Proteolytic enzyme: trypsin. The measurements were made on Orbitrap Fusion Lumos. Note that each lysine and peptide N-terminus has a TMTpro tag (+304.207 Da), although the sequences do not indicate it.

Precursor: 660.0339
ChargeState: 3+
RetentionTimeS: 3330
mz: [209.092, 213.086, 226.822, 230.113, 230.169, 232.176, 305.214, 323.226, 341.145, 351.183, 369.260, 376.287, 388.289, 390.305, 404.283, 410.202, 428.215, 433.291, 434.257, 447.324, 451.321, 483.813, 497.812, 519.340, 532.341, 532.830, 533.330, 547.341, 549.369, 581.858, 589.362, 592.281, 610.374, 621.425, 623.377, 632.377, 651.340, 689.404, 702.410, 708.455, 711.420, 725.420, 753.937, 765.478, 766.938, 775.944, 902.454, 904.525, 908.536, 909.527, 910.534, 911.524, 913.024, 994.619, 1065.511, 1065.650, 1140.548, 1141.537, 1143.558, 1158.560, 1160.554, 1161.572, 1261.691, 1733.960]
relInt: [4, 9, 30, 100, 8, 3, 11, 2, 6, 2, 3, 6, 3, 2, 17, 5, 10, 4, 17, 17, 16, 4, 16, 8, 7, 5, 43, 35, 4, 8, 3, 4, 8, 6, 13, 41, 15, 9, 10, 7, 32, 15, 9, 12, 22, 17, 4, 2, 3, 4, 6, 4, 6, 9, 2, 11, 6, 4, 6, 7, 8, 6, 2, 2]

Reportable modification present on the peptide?
Nope.

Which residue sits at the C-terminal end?
Asparagine, i.e. N.

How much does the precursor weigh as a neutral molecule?
1977.080 Da, which is the difference m/z − 1.00728 multiplied by 3.

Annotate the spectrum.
{"y_2 +PN": 230.113, "y_4 +PT": 428.215, "b_1^2+ +K": 369.260, "b_2^2+ +Q": 433.291, "b_3 +E": 994.619, "b_3^2+": 497.812, "b_4 +A": 1065.650, "b_4^2+": 533.330, "b_5^2+ +P": 581.858, "b_6^2+ +T": 632.377, "b_7^2+ +W": 725.420, "b_8^2+ +T": 775.944, "y_2-NH3": 213.086, "y_4-H2O": 410.202, "b_6-H2O^2+": 623.377, "b_8-H2O^2+": 766.938, "intact tag": 305.214}

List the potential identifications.
KQEAPTWTPTPN, probability 0.99

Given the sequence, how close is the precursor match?
The mass error is -0.9 ppm, as the calculated m/z is 660.0345.